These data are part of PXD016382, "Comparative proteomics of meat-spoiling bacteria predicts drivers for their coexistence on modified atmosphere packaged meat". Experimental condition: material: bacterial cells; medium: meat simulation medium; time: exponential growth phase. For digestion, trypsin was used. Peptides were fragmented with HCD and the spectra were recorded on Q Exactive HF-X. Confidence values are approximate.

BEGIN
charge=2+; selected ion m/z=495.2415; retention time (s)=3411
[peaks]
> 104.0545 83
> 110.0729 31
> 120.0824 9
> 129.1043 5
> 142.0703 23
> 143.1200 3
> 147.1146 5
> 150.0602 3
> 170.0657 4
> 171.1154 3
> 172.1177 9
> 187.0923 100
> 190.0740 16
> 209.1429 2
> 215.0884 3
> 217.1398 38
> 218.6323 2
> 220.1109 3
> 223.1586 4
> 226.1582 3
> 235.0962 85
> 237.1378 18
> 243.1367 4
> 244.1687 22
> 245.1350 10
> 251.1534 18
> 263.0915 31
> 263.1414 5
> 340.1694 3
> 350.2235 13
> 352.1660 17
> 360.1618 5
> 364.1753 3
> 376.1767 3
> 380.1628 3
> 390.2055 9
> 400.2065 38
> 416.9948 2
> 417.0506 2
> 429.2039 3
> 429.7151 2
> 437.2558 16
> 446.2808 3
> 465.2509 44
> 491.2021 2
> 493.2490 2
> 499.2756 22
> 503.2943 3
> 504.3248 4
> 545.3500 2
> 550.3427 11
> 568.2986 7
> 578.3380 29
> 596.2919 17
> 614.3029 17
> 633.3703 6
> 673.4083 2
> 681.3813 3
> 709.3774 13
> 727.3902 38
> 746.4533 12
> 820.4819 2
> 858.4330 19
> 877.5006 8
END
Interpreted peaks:
- 150.06: y1
- 400.21: y3
- 499.28: y4
- 614.30: y5
- 727.39: y6
- 858.43: y7
- 429.72: y7 2+
- 263.09: b2
- 376.18: b3
- 491.20: b4
- 364.18: b6 2+
- 245.14: y2-H2O
- 596.29: y5-H2O
- 709.38: y6-H2O
- 235.10: a2
- 209.14: int. VH-CO
- 223.16: int. HL-CO
- 237.14: int. VH
- 251.15: int. HL
- 350.22: int. VHL
- 352.17: int. DVH
- 360.16: int. MLD
- 465.25: int. LDVH
- 104.05: imm M
- 110.07: imm H
Ranking: {"MMLDVHLM": 0.99}
Modifications: none; Formula: C42H72N10O11S3; Error: +14.2 ppm; Bond coverage: 7 of 7; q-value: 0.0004; Organism: Leuconostoc gasicomitatum; Peptide ends: one end was not made by the enzyme